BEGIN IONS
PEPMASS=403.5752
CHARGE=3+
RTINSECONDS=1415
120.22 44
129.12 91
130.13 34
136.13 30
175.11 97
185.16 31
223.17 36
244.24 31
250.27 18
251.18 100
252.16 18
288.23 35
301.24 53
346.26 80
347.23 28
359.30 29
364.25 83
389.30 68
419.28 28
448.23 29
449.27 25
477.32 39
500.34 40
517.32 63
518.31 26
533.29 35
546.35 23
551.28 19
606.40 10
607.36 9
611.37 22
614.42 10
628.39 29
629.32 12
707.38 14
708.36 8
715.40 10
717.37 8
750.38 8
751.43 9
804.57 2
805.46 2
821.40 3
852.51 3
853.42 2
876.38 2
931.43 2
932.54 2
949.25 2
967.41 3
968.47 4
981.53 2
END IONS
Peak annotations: 251.18: b2, 175.11: y1, 364.25: b3, 346.26: b3-H2O, 389.30: y3, 517.32: y4, 500.34: y4-NH3, 477.32: b4, 223.17: a2, 288.23: y2, 628.39: y5-NH3, 518.31: y4 isotope, 546.35: b5-H2O, 629.32: y5-NH3 isotope, 715.40: y6-NH3
Call: HLLISQQTLR
Posterior probability: 0.99
Modifications: none
Bond coverage: 7 of 9
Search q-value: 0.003
Organism: Mus musculus
Precursor neutral mass: 1207.704 Da

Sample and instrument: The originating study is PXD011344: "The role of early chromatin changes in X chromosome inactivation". Taxonomy: Mus musculus. Sample conditions: strain: TX1072 female embryonic stem cell line or derived clone; material: embryonic stem cell nuclear extract; extract: anti-FLAG immunoprecipitation, on-bead digest. Protease for the digest: trypsin. The spectra come from Orbitrap Fusion, and fragmentation was by HCD. Expect fragment mass errors of up to 0.5 m/z.